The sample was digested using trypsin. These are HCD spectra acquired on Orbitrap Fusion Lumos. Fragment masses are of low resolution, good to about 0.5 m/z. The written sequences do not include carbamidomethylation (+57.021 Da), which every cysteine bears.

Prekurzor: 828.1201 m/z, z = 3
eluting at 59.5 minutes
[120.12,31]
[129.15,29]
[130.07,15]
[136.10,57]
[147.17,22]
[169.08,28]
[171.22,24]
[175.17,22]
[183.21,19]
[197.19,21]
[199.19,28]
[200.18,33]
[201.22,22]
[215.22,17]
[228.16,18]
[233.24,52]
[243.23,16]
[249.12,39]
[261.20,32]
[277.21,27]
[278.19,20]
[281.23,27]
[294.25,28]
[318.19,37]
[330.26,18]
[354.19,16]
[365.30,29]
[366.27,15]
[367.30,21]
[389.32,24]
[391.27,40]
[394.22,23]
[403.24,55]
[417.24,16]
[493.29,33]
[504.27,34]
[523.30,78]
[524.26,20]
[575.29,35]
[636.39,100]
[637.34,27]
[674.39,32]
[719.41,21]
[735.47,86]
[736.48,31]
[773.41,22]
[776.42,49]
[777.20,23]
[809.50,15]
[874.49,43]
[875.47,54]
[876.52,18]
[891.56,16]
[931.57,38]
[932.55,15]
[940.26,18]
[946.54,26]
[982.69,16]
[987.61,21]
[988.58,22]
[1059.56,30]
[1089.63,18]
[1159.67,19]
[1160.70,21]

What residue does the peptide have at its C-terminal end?
K = lysine.

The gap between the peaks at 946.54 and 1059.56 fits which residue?
Observed difference: 113.02. Matching residue: leucine or isoleucine (L/I). Residue mass: 113.08.

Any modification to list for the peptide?
Yes, list acetylation on the N-terminus.

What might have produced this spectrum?
(ac)-THLELVPVPPVAQLAGVSQHYGK
Probability: 0.99

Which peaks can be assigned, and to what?
- y(1), 147.17
- y(3), 367.30
- y(4), 504.27
- y(6), 719.41
- y(8), 875.47
- y(9), 946.54
- y(10), 1059.56
- y(15)^2, 776.42
- y(17)^2, 874.49
- b(2), 281.23
- b(3), 394.22
- b(4), 523.30
- b(5), 636.39
- b(6), 735.47
- b(8), 931.57
- y(1)-H2O, 129.15
- b(22)-H2O^2, 1159.67
- imm Y, 136.10
- b(4) isotope, 524.26
- b(5) isotope, 637.34
- b(6) isotope, 736.48
- y(8) isotope, 876.52
- b(8) isotope, 932.55